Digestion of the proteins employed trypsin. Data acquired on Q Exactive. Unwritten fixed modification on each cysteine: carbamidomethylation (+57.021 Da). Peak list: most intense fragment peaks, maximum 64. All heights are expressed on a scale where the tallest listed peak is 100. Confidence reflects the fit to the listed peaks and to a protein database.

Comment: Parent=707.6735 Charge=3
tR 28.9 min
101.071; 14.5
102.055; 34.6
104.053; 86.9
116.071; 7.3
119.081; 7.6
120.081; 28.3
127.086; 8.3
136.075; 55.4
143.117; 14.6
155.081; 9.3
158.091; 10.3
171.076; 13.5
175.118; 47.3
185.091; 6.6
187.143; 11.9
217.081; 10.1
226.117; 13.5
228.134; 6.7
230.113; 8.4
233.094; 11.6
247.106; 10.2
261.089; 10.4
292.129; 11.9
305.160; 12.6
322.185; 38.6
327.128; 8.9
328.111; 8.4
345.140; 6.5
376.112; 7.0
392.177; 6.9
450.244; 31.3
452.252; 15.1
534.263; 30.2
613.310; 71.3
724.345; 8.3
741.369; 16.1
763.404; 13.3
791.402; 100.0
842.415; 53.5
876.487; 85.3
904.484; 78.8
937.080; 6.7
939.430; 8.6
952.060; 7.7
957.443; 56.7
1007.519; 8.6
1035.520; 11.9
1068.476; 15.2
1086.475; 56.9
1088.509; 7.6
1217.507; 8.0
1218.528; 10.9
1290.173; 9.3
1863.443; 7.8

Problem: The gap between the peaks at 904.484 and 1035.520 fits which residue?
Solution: The gap equals 131.036 and corresponds to methionine (M), which has a residue mass of 131.040.

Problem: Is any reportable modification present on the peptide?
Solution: No modifications to list.

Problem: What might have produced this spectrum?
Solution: TRFEVTGLMEDTQYQFR, probability 99%

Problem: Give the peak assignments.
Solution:
mz,ion
101.071,immonium Q
102.055,immonium E
104.053,immonium M
120.081,immonium F
136.075,immonium Y
158.091,y1-NH3
175.118,y1
217.081,int. DT
230.113,int. TQ
233.094,int. ME-CO
261.089,int. ME
292.129,int. QY
305.160,y2-NH3
322.185,y2
327.128,int. DTQ-H2O
345.140,int. DTQ
450.244,y3
534.263,b4
613.310,y4
724.345,y5-NH3
741.369,y5
763.404,a7
791.402,b7
842.415,y6
876.487,a8
904.484,b8
939.430,y7-H2O
957.443,y7
1035.520,b9
1068.476,y8-H2O
1086.475,y8
1217.507,y9